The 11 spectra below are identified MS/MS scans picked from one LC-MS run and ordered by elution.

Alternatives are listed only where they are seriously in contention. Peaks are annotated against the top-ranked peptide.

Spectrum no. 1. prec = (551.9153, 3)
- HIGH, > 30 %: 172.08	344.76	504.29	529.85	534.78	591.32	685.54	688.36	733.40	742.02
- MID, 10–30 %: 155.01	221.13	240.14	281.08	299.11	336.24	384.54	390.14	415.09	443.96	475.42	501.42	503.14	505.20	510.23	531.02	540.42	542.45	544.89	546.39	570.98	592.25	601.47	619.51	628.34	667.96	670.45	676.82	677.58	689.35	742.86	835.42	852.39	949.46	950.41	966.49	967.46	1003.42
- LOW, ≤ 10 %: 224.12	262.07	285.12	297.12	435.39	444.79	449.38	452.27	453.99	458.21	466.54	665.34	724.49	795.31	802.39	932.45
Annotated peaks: y6 (688.36) | y6(2+) (344.76) | y4 (504.29) | y13(2+) (742.02) | y12(2+) (685.54) | y5 (591.32) | b2 (172.08) | y6 M+1 (689.35) | y3 (390.14) | y4 M+1 (505.20) | y10(2+) (570.98) | b9 (966.49) | y5 M+1 (592.25) | y9 (1003.42) | b8 (852.39) | b9 M+1 (967.46) | y7 (802.39) | b3 (285.12)
Best hit: GNLDNHSNNPSNTNR (prob. 99%)

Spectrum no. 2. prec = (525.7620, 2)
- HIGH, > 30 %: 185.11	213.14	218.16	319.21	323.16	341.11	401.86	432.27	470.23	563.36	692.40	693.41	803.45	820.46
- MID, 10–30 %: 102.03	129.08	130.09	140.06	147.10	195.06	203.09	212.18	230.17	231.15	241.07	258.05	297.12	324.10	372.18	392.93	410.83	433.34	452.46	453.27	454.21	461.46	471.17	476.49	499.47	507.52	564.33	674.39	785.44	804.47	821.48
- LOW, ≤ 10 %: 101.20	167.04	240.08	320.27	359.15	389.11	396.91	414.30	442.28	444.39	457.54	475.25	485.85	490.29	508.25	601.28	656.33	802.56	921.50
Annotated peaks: y6 (692.40) | y3 (319.21) | y4 (432.27) | y5 (563.36) | b4-H2O (470.23) | y7-NH3 (803.45) | y7 (820.46) | y2 (218.16) | b2-H2O (213.14) | y6 M+1 (693.41) | b3-H2O (341.11) | y1 (147.10) | y1-H2O (129.08) | a2 (203.09) | y7 M+1 (821.48) | y6-H2O (674.39) | y7(2+) (410.83) | y5 M+1 (564.33) | y7-NH3 M+1 (804.47) | b2 (231.15) | y8(2+) (461.46) | a1 (102.03) | y4 M+1 (433.34) | y4-H2O (414.30) | b3 (359.15) | y8 (921.50) | b5-H2O (601.28)
Best hit: ETQEMLTAK (prob. 99%)

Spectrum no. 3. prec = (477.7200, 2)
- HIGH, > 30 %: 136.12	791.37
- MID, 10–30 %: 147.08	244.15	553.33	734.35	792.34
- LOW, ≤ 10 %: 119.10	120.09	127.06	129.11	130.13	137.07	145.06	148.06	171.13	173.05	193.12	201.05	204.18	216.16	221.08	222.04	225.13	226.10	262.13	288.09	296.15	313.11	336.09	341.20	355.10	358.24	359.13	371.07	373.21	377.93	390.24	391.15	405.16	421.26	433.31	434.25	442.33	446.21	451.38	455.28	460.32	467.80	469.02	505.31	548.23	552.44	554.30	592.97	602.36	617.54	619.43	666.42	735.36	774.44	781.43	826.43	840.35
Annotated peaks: y7 (791.37) | y2 (244.15) | y7 M+1 (792.34) | y6 (734.35) | y1 (147.08) | y5 (619.43) | b2 (221.08) | y1-H2O (129.11) | y6 M+1 (735.36) | y3 (358.24) | a2 (193.12) | y4 (505.31) | b3 (336.09) | y3-NH3 (341.20)
Best hit: YGDNFNPK (prob. 99%)

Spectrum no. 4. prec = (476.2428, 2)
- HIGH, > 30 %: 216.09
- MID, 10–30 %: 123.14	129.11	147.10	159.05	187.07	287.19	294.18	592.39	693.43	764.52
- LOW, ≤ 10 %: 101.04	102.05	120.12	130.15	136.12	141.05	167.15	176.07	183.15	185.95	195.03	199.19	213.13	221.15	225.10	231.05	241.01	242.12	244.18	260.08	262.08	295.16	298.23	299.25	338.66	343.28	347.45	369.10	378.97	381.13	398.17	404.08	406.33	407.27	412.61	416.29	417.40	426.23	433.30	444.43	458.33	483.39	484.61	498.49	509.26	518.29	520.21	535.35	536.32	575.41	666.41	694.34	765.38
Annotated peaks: y1 (147.10) | y5 (592.39) | y6 (693.43) | y2 (294.18) | y1-H2O (129.11) | y6 M+1 (694.34) | a1 (102.05) | y3 (407.27) | a2 (231.05) | y4 (535.35) | b2-H2O (241.01) | immonium F (120.12) | y5-NH3 (575.41) | y4-NH3 (518.29)
Best hit: EETGQIFK (prob. 99%)

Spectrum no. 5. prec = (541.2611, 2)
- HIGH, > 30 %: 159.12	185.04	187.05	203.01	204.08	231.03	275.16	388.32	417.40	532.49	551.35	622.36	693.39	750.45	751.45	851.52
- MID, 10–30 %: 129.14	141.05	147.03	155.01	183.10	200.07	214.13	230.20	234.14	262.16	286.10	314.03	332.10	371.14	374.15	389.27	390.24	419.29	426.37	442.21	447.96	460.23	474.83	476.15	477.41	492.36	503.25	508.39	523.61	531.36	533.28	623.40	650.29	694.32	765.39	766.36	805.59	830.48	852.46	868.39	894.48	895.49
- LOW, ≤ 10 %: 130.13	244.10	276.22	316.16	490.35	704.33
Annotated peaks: y8 (750.45) | y6 (622.36) | precursor-H2O(2+) (532.49) | b2 (231.03) | y3 (275.16) | y7 (693.39) | y8 M+1 (751.45) | y9 (851.52) | y5 (551.35) | a2 (203.01) | y4 (388.32) | y1-H2O (129.14) | y9 M+1 (852.46) | b3 (332.10) | b4-H2O (371.14) | y6 M+1 (623.40) | a6 (503.25) | y9(2+) (426.37) | y1 (147.03) | b5-H2O (442.21) | b5 (460.23) | b6 (531.36) | b3-H2O (314.03)
Best hit: DDTGAAYIAGK (prob. 99%)

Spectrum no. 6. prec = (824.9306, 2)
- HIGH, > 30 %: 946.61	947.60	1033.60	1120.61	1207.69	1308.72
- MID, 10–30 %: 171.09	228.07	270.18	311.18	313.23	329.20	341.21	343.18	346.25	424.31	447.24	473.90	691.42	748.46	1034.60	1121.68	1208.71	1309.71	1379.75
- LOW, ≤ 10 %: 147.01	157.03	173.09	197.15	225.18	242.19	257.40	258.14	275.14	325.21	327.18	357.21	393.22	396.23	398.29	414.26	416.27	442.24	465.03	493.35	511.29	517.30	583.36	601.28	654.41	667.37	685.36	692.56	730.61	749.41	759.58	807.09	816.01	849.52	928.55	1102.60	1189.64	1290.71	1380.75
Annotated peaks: y9 (946.61) | y12 (1207.69) | y13 (1308.72) | y10 (1033.60) | y11 (1120.61) | y9 M+1 (947.60) | b3 (270.18) | y7 (748.46) | y6 (691.42) | y12 M+1 (1208.71) | b2 (171.09) | y14 (1379.75) | y13 M+1 (1309.71) | y11 M+1 (1121.68) | y10 M+1 (1034.60) | y3 (346.25) | y4 (447.24) | b4 (341.21) | y3-NH3 (329.20) | b5-H2O (424.31) | y9(2+) (473.90) | a4 (313.23) | y14 M+1 (1380.75) | precursor-H2O(2+) (816.01) | y2-NH3 (258.14) | y8 (849.52) | y7 M+1 (749.41) | y8-H2O(2+) (416.27) | a3 (242.19) | y2 (275.14) | y9-H2O (928.55) | a5 (414.26) | y1 (147.01) | b6-H2O (511.29) | y10(2+) (517.30) | b5 (442.24) | y11-H2O (1102.60) | y12-H2O (1189.64) | y6 M+1 (692.56) | b8-H2O (685.36) | y13-H2O (1290.71)
Best hit: IGVATSSSPTGPFTAQK (prob. 99%)

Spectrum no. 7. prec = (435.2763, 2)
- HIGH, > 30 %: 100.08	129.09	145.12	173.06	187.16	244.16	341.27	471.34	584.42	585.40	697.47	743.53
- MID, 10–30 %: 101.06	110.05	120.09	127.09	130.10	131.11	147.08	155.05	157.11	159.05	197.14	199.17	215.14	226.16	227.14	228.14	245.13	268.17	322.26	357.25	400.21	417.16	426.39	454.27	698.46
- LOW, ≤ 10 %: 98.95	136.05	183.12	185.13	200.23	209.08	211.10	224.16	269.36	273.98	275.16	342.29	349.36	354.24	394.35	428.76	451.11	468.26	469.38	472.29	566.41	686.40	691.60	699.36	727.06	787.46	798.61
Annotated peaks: y5 (584.42) | y2 (244.16) | y6 (697.47) | a2 (145.12) | y1-H2O (129.09) | b2 (173.06) | y4 (471.34) | y5 M+1 (585.40) | y6 M+1 (698.46) | y3 (357.25) | y1 (147.08) | b3-H2O (268.17) | y2-H2O (226.16) | precursor-H2O(2+) (426.39) | y4-NH3 (454.27) | b2-H2O (155.05) | y7 (798.61) | y6(2+) (349.36) | y4 M+1 (472.29) | y5-H2O (566.41)
Best hit: ATILNLPK (prob. 99%)

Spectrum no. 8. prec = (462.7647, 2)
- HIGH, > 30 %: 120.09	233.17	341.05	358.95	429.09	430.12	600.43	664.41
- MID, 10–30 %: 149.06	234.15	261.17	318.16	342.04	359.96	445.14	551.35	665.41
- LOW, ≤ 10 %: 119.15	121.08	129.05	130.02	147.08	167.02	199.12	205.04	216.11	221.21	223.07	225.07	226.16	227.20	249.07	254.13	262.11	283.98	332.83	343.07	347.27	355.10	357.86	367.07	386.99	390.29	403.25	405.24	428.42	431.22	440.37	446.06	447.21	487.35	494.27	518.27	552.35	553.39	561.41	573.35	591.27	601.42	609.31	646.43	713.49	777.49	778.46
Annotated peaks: a2 (233.17) | y6 (664.41) | b2 (261.17) | y5 (551.35) | y6 M+1 (665.41) | y2 (234.15) | y7 (777.49) | y3 (347.27) | y5 M+1 (552.35) | b7 (778.46) | y1-H2O (129.05) | y6-H2O (646.43) | y2-H2O (216.11) | y1 (147.08) | y4 (494.27) | y6(2+) (332.83)
Best hit: FLLGM[Oxidation]ISK (prob. 99%)

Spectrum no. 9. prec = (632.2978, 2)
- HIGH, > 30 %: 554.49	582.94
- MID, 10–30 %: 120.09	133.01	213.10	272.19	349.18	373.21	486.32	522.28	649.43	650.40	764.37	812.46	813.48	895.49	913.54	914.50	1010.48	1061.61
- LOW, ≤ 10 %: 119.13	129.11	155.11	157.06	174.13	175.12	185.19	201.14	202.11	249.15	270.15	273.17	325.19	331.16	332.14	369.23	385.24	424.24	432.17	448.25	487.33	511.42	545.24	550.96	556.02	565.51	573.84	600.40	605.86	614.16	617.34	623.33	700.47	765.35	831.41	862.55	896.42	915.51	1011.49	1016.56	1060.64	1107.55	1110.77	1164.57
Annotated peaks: y9(2+) (554.49) | y10(2+) (582.94) | y2 (272.19) | y3 (373.21) | y6 (764.37) | y4 (486.32) | y8 (1010.48) | y7 (895.49) | y5 (617.34) | a2 (129.11) | y7 M+1 (896.42) | y4 M+1 (487.33) | y10 (1164.57) | y8 M+1 (1011.49) | y1 (175.12) | precursor-H2O(2+) (623.33) | b4 (369.23) | y6 M+1 (765.35) | y7(2+) (448.25) | y9 (1107.55) | y5-NH3 (600.40)
Best hit: VGPDMM[Oxidation]MLTPR (prob. 95%)

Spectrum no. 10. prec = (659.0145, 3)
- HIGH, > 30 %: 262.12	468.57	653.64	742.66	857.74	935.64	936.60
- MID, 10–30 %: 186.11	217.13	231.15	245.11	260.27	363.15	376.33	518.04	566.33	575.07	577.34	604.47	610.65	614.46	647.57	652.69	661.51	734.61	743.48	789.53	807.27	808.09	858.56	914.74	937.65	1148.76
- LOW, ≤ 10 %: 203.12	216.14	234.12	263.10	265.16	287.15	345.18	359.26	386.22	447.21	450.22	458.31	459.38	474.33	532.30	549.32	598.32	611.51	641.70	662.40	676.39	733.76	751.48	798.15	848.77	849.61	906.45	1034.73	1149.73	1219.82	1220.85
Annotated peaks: y9 (935.64) | y9 M+1 (936.60) | y14(2+) (742.66) | y9(2+) (468.57) | b2 (262.12) | y16(2+) (857.74) | y12(2+) (610.65) | y15(2+) (807.27) | b2-NH3 (245.11) | b3 (363.15) | y2 (260.27) | y7(2+) (376.33) | y10(2+) (518.04) | y17(2+) (914.74) | y11(2+) (575.07) | y11 (1148.76) | y6 (614.46) | b3-H2O (345.18) | a2 (234.12) | y11 M+1 (1149.73) | y10 (1034.73) | y7 (751.48) | y15-H2O(2+) (798.15) | y9-H2O(2+) (459.38) | y3 (359.26) | y12 (1219.82) | y4 (458.31) | y12 M+1 (1220.85) | b4-H2O (474.33)
Best hit: FNTEYTANVPSHGVVVLK (prob. 99%)

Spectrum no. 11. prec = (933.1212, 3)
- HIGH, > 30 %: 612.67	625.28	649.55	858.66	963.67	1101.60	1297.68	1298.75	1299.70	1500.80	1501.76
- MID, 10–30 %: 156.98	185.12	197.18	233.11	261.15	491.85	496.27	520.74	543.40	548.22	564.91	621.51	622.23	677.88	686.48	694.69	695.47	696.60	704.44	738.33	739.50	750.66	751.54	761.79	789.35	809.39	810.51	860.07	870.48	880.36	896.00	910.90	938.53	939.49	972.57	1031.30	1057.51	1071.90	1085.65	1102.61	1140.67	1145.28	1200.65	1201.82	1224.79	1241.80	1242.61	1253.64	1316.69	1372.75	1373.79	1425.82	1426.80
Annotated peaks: y11 (1297.68) | y11 M+1 (1298.75) | y9 (1101.60) | y11(2+) (649.55) | y5 (625.28) | b12-H2O(2+) (612.67) | b14 (1500.80) | y7 (809.39) | y9 M+1 (1102.61) | b13 (1372.75) | y8 (938.53) | y6 (738.33) | y12-H2O(2+) (704.44) | y7 M+1 (810.51) | y4 (496.27) | b13-H2O(2+) (677.88) | b11 (1140.67) | y10 (1200.65) | b8 (751.54) | y12 (1425.82) | b2 (185.12) | y6 M+1 (739.50) | b12(2+) (621.51) | y10 M+1 (1201.82) | b12 (1241.80) | y12 M+1 (1426.80) | b13 M+1 (1373.79)
Best hit: AISATHIGPYETMQPVYEAIESYAR (prob. 99%)

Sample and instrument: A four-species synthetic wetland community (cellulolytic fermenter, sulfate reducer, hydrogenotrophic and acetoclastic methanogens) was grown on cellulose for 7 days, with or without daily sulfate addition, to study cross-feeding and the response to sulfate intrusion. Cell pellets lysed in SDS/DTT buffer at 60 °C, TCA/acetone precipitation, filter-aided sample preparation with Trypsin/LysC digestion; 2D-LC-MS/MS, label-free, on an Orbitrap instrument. Conditions of this sample: organism: Ruminiclostridium cellulolyticum + Desulfovibrio vulgaris + Methanospirillum hungatei + Methanosaeta concilii; strain: H10 + Hildenborough + JF-1 + GP6; material: cells (quad-culture cell pellet); medium: modified VM medium with 10 g/L cellulose. The digesting enzyme was trypsin. The fragmentation method was HCD, and the measurements were made on LTQ Orbitrap Elite. Fragment masses are of low resolution, good to about 0.5 m/z.